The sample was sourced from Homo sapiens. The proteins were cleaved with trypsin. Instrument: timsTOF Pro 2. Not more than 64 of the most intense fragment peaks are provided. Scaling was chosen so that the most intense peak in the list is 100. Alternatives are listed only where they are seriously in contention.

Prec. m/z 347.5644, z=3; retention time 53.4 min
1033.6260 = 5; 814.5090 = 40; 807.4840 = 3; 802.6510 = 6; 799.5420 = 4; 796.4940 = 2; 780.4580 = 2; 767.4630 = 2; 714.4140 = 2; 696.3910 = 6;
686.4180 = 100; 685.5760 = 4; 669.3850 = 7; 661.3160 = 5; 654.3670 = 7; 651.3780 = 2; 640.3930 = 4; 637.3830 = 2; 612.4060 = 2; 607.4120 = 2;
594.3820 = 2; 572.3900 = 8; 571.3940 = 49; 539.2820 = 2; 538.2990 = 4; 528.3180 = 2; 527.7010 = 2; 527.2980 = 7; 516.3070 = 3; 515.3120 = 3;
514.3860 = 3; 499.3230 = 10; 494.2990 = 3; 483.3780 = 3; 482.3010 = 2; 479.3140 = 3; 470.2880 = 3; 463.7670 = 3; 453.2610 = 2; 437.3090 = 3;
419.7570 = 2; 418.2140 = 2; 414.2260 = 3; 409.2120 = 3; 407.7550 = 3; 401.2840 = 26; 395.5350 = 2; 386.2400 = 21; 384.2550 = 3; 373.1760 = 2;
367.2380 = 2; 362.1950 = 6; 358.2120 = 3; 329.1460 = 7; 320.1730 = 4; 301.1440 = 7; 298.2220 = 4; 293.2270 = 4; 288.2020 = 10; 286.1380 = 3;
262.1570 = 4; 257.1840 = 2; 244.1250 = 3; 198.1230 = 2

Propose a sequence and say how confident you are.
LIKDGLIIR, 99%

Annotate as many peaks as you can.
244.1250 -> internal KD | 286.1380 -> internal DGL | 288.2020 -> y2 | 384.2550 -> y3-NH3 | 401.2840 -> y3 | 407.7550 -> y7^2 | 453.2610 -> b4-NH3 | 470.2880 -> b4 | 571.3940 -> y5 | 612.4060 -> a6 | 640.3930 -> b6 | 669.3850 -> y6-NH3 | 686.4180 -> y6 | 796.4940 -> y7-H2O | 814.5090 -> y7

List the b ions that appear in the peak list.
b4 and b6.